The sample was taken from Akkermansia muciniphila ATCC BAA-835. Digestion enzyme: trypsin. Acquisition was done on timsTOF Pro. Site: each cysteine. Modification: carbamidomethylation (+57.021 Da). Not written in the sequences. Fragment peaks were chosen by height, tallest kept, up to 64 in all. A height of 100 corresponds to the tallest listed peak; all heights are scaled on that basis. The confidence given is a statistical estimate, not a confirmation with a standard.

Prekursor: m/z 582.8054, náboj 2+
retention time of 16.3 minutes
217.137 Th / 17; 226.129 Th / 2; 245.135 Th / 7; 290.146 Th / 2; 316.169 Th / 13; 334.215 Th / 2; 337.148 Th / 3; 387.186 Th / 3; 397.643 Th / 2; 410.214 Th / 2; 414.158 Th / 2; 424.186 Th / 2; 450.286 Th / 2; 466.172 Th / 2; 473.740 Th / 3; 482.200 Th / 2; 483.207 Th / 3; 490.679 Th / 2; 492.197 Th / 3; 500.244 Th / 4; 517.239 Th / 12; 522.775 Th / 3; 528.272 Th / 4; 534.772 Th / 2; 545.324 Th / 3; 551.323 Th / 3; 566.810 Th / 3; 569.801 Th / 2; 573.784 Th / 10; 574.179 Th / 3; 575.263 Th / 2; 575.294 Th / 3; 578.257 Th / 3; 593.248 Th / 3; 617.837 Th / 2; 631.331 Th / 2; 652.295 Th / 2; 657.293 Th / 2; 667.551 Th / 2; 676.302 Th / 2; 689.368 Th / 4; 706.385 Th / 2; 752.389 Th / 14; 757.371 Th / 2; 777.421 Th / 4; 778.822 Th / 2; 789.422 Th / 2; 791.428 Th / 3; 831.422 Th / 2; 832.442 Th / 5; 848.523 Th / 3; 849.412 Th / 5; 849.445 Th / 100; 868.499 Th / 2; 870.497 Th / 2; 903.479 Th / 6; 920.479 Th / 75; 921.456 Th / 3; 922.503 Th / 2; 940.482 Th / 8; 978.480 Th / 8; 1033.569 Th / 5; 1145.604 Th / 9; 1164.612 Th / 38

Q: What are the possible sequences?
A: MLAPSNFASVK (very high)

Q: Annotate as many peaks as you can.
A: 217.137 (a2+), 245.135 (b2+), 316.169 (b3+), 517.239 (int PSNFA), 551.323 (y5+), 752.389 (y7+), 831.422 (y8-H2O+), 849.445 (y8+), 920.479 (y9+), 1033.569 (y10+), 1164.612 (p+)

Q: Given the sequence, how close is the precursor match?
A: Referenced to the computed m/z of 582.8077, the error is -4.0 ppm.

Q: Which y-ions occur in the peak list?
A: y5, y7, y8, y9 and y10.